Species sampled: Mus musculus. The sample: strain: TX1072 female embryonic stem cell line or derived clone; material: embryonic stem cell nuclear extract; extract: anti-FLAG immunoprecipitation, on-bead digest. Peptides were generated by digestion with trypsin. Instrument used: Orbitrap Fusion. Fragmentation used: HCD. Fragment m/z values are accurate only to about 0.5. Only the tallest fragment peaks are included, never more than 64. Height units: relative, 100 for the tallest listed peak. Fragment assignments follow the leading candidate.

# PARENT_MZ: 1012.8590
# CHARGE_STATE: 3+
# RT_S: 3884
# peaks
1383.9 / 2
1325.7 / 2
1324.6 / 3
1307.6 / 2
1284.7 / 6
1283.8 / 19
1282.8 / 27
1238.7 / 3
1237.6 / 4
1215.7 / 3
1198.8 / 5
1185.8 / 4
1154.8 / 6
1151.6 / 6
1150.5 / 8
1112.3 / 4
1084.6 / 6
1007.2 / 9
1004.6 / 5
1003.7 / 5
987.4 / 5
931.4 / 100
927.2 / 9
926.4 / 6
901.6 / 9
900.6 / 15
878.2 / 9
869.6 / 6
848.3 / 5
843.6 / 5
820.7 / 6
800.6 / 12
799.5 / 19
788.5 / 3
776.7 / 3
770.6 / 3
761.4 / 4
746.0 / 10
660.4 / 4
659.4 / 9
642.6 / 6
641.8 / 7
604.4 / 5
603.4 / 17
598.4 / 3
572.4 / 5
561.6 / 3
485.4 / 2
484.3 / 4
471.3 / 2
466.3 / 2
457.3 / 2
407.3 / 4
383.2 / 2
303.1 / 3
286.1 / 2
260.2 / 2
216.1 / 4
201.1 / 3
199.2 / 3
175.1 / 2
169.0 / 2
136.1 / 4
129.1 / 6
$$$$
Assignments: {"y2": 260.2, "y3": 407.3, "y5": 603.4, "y7": 799.5, "y8": 900.6, "y10": 1084.6, "y11": 1185.8, "y12": 1282.8, "y13": 1383.9, "b2": 216.1, "b4": 471.3, "b5": 572.4, "b6": 659.4, "b10": 987.4, "b11": 1150.5, "b12": 1237.6, "b13": 1324.6, "b15^2": 770.6, "b17^2": 878.2, "b18^2": 926.4, "y1-H2O": 129.1, "b2-NH3": 199.2, "b13-NH3": 1307.6, "parent-H2O^3": 1007.2, "Y immonium": 136.1, "y5+i": 604.4, "b6+i": 660.4, "y7+i": 800.6, "y8+i": 901.6, "b11+i": 1151.6, "b12+i": 1238.7, "b13+i": 1325.7}
Top candidate: SQRVTSPSSGYSSQSNTPTALTPVPVFLK (very high)
Modified residues: none
Formula: C133H214N36O45
Theoretical neutral mass: 3035.5564 Da
Precursor mass error: -0.4 ppm
Matched intensity: 47%
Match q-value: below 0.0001
Protein's organism: Mus musculus
Residues the ladder does not order: S1-Q2, R3-V4, P7-G10, Q14-S15, A20-L21, P23-V24, P25-V26, L28-K29